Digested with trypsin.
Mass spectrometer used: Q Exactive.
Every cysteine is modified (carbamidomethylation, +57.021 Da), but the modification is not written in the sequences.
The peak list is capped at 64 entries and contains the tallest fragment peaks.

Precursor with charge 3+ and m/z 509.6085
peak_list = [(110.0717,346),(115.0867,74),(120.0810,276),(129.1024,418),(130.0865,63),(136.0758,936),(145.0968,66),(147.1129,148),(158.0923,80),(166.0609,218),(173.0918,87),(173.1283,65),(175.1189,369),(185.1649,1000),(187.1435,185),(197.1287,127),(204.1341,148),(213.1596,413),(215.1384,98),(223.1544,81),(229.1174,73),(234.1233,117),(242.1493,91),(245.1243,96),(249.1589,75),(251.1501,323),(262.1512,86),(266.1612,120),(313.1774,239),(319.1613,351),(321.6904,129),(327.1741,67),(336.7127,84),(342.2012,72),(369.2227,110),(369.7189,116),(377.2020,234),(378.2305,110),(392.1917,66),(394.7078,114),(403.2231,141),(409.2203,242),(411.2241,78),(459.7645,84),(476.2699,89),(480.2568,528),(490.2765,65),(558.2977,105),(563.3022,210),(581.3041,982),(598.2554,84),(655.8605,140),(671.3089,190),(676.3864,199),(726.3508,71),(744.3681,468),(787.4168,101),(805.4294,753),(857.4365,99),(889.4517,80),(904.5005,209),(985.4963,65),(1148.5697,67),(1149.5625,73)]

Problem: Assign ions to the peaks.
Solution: immonium H at 110.0717; immonium F at 120.0810; immonium Y at 136.0758; internal TA-CO at 145.0968; y1-NH3 at 158.0923; internal TA at 173.0918; y1 at 175.1189; a2 at 223.1544; internal QL at 242.1493; y2-NH3 at 245.1243; b2 at 251.1501; y2 at 262.1512; internal HK at 266.1612; b5-NH3++ at 327.1741; y3-NH3 at 392.1917; y3 at 409.2203; y4 at 480.2568; y5 at 581.3041; y6-H2O at 726.3508; y6 at 744.3681; y9 at 1148.5697

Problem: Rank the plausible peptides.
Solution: IHKYQLYTAFSR
P(correct): 99%

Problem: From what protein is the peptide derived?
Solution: Porin (MXAN_3553, Q1D6H7), residues 217 to 228.

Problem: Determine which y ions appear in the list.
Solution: y1, y2, y3, y4, y5, y6 and y9.